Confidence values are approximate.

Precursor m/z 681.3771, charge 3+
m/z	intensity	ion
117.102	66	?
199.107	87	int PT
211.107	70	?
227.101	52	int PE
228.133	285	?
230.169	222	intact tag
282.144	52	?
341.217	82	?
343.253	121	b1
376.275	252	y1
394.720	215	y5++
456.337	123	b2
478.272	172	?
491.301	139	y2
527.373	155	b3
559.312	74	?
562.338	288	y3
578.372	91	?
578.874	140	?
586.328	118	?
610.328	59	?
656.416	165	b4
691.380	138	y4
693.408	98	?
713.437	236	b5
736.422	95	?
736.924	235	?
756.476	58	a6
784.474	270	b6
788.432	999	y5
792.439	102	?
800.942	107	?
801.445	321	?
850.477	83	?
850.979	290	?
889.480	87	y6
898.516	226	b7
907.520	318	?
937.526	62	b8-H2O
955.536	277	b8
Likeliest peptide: (tmt)-IIAEGANGPTTPEADK(tmt)
Confidence: almost certain
Runners-up: none in contention
Molecular formula: C83[13C]8H150N20[15N]2O30 | Calculated mass: 2041.1097 Da | Precursor error: -0.1 ppm | Share of listed intensity explained: 59% | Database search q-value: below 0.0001 | Protein match: Glutamate dehydrogenase 1, mitochondrial (GLUD1, A0ABI7WMV6) | Position in protein: 407-422 | Taxon: Felis catus

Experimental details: The biological source of the sample is Felis catus. Protein digestion was performed with trypsin. The experiment used Orbitrap Fusion Lumos as its mass spectrometer.